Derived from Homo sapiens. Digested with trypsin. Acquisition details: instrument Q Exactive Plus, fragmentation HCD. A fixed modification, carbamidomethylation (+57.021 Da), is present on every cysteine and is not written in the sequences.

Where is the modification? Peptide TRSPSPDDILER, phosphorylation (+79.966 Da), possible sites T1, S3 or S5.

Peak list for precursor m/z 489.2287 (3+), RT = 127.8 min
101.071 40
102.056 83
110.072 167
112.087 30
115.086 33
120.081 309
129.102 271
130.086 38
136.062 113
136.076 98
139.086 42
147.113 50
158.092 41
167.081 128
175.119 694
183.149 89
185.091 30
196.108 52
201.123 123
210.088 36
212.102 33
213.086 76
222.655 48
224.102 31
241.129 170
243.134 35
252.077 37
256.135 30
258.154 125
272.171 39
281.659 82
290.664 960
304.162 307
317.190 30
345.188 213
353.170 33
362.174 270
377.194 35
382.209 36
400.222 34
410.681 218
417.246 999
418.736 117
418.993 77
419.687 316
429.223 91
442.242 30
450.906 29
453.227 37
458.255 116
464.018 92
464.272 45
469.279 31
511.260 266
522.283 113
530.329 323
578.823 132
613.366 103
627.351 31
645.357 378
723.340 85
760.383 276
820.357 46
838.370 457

The answer is S5, corresponding to TRSPS(ph)PDDILER. Take b3 at 345.188 and b4 at 442.242: this evidence fits S5 and not S3. b2 at 258.154, b3 at 345.188 and b4 at 442.242 can be explained by S5 but not by T1.

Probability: 98%
Explained peaks: 102.056 -> imm. E; 112.087 -> imm. R-NH3; 158.092 -> y1-NH3; 167.081 -> int. SP-H2O; 175.119 -> y1; 185.091 -> int. SP; 213.086 -> int. PD; 241.129 -> b2-NH3; 243.134 -> int. LE; 256.135 -> b5-H3PO4++; 258.154 -> b2; 304.162 -> y2; 317.190 -> a3; 345.188 -> b3; 362.174 -> b7-H3PO4++; 400.222 -> y3-NH3; 417.246 -> y3; 419.687 -> b8-H3PO4++; 429.223 -> y7++; 442.242 -> b4; 511.260 -> b5-H3PO4; 530.329 -> y4; 627.351 -> y5-H2O; 645.357 -> y5; 723.340 -> b7-H3PO4; 760.383 -> y6; 838.370 -> b8-H3PO4